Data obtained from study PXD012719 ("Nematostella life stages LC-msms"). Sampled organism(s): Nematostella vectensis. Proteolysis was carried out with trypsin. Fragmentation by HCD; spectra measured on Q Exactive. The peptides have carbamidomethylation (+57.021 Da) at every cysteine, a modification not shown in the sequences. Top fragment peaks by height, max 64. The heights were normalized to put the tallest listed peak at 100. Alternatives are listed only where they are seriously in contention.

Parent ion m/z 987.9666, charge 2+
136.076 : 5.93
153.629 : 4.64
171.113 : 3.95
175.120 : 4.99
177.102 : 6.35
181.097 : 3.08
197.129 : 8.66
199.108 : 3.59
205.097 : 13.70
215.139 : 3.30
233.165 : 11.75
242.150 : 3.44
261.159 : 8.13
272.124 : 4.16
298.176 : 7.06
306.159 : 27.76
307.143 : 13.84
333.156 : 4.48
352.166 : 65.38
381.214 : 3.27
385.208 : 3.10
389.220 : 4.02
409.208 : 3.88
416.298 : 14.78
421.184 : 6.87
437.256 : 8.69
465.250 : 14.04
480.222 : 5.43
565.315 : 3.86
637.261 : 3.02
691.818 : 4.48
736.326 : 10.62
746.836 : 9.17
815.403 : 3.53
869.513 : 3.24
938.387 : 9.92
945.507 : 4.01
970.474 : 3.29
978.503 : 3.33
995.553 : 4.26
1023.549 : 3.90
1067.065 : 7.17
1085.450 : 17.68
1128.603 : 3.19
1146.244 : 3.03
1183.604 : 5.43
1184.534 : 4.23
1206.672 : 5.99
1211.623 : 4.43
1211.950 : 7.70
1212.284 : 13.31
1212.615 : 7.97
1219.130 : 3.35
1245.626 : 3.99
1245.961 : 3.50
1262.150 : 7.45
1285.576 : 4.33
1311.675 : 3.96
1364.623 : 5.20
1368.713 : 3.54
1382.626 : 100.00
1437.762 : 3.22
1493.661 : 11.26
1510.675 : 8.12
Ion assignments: 175.120 y(1), 306.159 y(2), 421.184 y(3), 637.261 y(5), 736.326 y(6), 938.387 y(8), 1085.450 y(9), 1184.534 y(10), 1285.576 y(11), 1382.626 y(12), 691.818 y(12) 2+, 1510.675 y(13), 205.097 b(2), 352.166 b(3), 465.250 b(4), 1364.623 y(12)-H2O, 1493.661 y(13)-NH3, 746.836 y(13)-H2O 2+, 177.102 a(2), 437.256 a(4), 171.113 int. PT-CO, 181.097 int. PT-H2O, 199.108 int. PT, 233.165 int. FI-CO, 242.150 int. IQ, 261.159 int. FI, 298.176 int. PTV, 389.220 int. FIQ
Best match: GFFIQPTVFSDVTDDMR (confidence 0.99)
Modifications: none
Molecular formula: C89H131N21O28S
Error: -0.3 ppm
Explained intensity: 66%